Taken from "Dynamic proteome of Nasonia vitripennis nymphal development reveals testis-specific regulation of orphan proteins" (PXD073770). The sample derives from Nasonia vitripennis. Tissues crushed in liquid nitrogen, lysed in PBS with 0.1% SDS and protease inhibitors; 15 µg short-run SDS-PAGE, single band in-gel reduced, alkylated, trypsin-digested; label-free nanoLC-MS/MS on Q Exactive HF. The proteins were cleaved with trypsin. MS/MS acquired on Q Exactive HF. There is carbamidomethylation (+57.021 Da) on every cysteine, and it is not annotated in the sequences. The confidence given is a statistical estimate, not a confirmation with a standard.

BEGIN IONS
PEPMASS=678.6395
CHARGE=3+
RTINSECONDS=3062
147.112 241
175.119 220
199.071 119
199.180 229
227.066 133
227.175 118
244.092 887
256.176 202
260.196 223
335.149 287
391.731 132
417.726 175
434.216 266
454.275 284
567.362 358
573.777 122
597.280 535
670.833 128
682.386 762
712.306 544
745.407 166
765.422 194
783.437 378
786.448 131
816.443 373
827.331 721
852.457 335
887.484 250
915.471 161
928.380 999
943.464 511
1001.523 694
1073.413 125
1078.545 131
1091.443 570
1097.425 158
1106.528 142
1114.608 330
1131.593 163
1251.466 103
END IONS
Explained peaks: 175.119 (y1), 256.176 (b2), 335.149 (y2), 434.216 (y3), 454.275 (b4), 567.362 (b5), 597.280 (y4), 682.386 (b6), 712.306 (y5), 765.422 (b7-H2O), 783.437 (b7), 827.331 (y6), 915.471 (a8), 928.380 (y7), 943.464 (b8), 1091.443 (y8), 1106.528 (b9), 1251.466 (y9)
Putative peptide: RVPTIDTCYTDDYVCR (very strong, 99%)
Chemical formula: C85H132N24O30S2
Bonds covered: 13 of 15
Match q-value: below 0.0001
Taxon: Nasonia vitripennis
Measured neutral mass: 2032.897 Da
Residues whose order the peaks leave open: R1-V2, P3-T4
Probably mixed in: DQINAAQDELIK, 2+, precursor 679.35. Ions: 147.112 (y1), 244.092 (b2), 260.196 (y2), 745.407 (y6), 816.443 (y7), 887.484 (y8), 1001.523 (y9), 1114.608 (y10)